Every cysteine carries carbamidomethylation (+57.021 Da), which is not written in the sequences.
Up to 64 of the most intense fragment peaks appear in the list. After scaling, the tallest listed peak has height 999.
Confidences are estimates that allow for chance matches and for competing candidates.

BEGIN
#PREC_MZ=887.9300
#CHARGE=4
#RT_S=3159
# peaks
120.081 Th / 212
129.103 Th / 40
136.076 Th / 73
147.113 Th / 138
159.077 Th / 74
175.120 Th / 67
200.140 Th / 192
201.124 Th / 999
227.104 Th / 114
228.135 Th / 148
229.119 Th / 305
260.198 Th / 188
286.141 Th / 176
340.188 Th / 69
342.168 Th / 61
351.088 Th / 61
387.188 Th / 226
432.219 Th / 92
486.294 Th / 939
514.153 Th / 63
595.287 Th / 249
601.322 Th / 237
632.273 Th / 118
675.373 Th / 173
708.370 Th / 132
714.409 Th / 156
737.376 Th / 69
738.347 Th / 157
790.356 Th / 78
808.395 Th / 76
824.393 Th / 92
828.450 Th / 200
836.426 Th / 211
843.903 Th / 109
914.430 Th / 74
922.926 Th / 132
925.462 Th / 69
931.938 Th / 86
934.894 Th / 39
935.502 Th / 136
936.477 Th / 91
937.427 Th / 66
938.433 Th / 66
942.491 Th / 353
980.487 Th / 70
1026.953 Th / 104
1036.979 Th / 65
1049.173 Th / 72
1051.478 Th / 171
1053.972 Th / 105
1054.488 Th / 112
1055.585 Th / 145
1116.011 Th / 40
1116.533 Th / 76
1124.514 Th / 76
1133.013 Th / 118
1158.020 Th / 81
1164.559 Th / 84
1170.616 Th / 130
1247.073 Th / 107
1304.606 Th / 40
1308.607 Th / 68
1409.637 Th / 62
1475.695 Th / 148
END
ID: DIGTPSNFQHIGHVGWDPNTGFDLNNLDPELK picked at isotope +1, probability 85%
Monoisotopic mass: 3546.6804 Da; Matched intensity: 59%; Cleavages seen: 13 of 31; Source protein: Actin nucleation-promoting factor WASL (WASL, O00401); Location: 202-233; Taxon: Homo sapiens; Precursor neutral mass: 3547.691 Da (M+1 peak)
Matched peaks: a2 (201.124), y4 (486.294), y8 (942.491), b2 (229.119), y5 (601.322), b4 (387.188), F immonium (120.081), y7 (828.450), int. LN-28 (200.140), y2 (260.198), b3 (286.141), y6 (714.409), int. LN (228.135), y9 (1055.585), y1 (147.113), b17-17^2 (922.926), int. PNTGFD (632.273), int. PE (227.104), b23^2 (1247.073), int. GT (159.077), int. PEL (340.188), y8-17 (925.462), b19^2 (1036.979), b21^2 (1116.011), y1-18 (129.103)

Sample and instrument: Sample organism: Homo sapiens. Acquired with HCD fragmentation.